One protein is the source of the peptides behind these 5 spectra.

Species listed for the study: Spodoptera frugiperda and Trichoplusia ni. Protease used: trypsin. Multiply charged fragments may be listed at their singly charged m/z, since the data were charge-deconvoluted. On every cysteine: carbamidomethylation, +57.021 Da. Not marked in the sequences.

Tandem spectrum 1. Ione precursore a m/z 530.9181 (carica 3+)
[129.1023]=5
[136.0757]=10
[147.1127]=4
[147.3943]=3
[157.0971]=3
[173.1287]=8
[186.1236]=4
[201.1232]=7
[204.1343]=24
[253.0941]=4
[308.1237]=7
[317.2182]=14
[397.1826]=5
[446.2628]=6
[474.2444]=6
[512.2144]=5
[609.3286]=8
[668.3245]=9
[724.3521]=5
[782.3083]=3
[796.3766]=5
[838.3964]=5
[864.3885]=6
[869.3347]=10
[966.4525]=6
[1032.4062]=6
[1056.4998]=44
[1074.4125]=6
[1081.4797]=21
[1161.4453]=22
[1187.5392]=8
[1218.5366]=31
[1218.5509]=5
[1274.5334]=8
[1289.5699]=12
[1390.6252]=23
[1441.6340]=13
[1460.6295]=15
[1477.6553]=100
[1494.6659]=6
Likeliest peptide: ISTAHDQNDYEIGK [99%]
Matched peaks: 147.11 is y1; 204.13 is y2; 317.22 is y3; 446.26 is y4; 609.33 is y5; 724.35 is y6; 838.40 is y7; 966.45 is y8; 1081.48 is y9; 1218.54 is y10; 1289.57 is y11; 1390.63 is y12; 1477.66 is y13; 201.12 is b2; 1274.53 is b11; 129.10 is y1-H2O; 186.12 is y2-H2O; 1460.63 is y13-NH3; 173.13 is a2; 253.09 is internal-HD; 397.18 is internal-STAH; 136.08 is imm. Y

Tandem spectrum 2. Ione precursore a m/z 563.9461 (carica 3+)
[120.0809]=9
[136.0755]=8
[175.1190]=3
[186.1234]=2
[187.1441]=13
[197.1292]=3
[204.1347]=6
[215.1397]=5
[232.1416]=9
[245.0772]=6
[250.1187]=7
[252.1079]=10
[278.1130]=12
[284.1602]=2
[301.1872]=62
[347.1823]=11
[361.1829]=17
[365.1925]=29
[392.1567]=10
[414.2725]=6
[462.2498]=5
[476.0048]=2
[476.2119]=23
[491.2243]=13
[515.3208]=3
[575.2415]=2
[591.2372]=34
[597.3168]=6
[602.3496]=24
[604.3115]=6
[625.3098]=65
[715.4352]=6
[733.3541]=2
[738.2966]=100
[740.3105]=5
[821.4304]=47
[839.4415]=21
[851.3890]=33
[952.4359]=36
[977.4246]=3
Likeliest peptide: HNLPYITIFDDEGR [99%]
Matched peaks: 175.12 is y1; 232.14 is y2; 361.18 is y3; 476.21 is y4; 591.24 is y5; 851.39 is y7; 952.44 is y8; 252.11 is b2; 365.19 is b3; 462.25 is b4; 625.31 is b5; 839.44 is b7; 347.18 is b3-H2O; 821.43 is b7-H2O; 597.32 is a5; 187.14 is internal-IT-CO; 197.13 is internal-IT-H2O; 215.14 is internal-IT; 245.08 is internal-DE; 120.08 is imm. F; 136.08 is imm. Y

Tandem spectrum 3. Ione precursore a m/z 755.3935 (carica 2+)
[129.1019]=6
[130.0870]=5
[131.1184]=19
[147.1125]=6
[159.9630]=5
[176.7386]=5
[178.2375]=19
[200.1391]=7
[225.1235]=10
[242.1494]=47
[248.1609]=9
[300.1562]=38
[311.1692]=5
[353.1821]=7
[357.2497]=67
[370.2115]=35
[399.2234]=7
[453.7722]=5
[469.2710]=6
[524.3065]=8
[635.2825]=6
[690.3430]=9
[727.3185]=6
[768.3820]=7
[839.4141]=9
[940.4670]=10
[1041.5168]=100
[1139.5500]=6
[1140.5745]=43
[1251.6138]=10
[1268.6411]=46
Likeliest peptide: LQQVTTAEDYLTK [99%]
Matched peaks: 147.11 is y1; 248.16 is y2; 524.31 is y4; 768.38 is y6; 839.41 is y7; 940.47 is y8; 1041.52 is y9; 1140.57 is y10; 1268.64 is y11; 242.15 is b2; 370.21 is b3; 469.27 is b4; 129.10 is y1-H2O; 130.09 is y1-NH3; 1251.61 is y11-NH3; 690.34 is y12-NH3++; 225.12 is b2-NH3; 353.18 is b3-NH3

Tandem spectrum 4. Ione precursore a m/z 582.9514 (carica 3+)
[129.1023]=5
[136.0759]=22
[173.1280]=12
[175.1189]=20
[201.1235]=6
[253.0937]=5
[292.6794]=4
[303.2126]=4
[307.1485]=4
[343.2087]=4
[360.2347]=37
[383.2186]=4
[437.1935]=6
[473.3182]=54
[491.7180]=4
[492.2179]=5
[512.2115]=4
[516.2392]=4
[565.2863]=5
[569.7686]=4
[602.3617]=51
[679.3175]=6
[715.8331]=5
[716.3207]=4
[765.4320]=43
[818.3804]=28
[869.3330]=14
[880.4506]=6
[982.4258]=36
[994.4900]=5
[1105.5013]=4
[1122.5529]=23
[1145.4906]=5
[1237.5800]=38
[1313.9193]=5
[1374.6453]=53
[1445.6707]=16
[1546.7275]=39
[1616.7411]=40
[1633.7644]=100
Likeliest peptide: ISTAHDQNDYEIGKR [99%]
Matched peaks: 175.12 is y1; 303.21 is y2; 360.23 is y3; 473.32 is y4; 602.36 is y5; 765.43 is y6; 383.22 is y6++; 880.45 is y7; 994.49 is y8; 1122.55 is y9; 1237.58 is y10; 1374.65 is y11; 1445.67 is y12; 1546.73 is y13; 1633.76 is y14; 201.12 is b2; 982.43 is b9; 491.72 is b9++; 1145.49 is b10; 343.21 is y3-NH3; 292.68 is y5-H2O++; 679.32 is y11-NH3++; 1616.74 is y14-NH3; 173.13 is a2; 253.09 is internal-HD; 136.08 is imm. Y; 492.22 is b9++ isotope

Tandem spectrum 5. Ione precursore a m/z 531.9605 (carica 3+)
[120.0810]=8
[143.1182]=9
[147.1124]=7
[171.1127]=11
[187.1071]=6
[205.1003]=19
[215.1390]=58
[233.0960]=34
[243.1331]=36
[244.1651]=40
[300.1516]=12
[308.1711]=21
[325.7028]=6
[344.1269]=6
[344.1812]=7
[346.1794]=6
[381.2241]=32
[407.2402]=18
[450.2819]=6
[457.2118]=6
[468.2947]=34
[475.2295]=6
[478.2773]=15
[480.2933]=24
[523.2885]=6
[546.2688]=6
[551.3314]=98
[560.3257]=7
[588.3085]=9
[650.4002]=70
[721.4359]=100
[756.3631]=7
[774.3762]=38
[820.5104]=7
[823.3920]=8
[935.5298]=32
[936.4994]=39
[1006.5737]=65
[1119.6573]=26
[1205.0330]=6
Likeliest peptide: IETMLADVAVAVHPK [99%]
Matched peaks: 147.11 is y1; 244.17 is y2; 381.22 is y3; 480.29 is y4; 551.33 is y5; 650.40 is y6; 325.70 is y6++; 721.44 is y7; 820.51 is y8; 935.53 is y9; 1006.57 is y10; 1119.66 is y11; 560.33 is y11++; 243.13 is b2; 344.18 is b3; 475.23 is b4; 588.31 is b5; 774.38 is b7; 457.21 is b4-H2O; 756.36 is b7-H2O; 215.14 is a2; 143.12 is internal-VA-CO; 171.11 is internal-VA; 205.10 is internal-TM-CO; 233.10 is internal-TM; 308.17 is internal-AVH; 346.18 is internal-TML; 407.24 is internal-VAVH

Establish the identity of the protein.
Valine--tRNA ligase (LOC113491923, A0A7E5V9I1, Trichoplusia ni).

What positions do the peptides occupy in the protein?
IETMLADVAVAVHPK (323-337), ISTAHDQNDYEIGK (377-390), ISTAHDQNDYEIGKR (377-391), HNLPYITIFDDEGR (392-405), LQQVTTAEDYLTK (992-1004).

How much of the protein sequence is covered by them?
They cover 5% of the protein, 57 of its 1041 residues.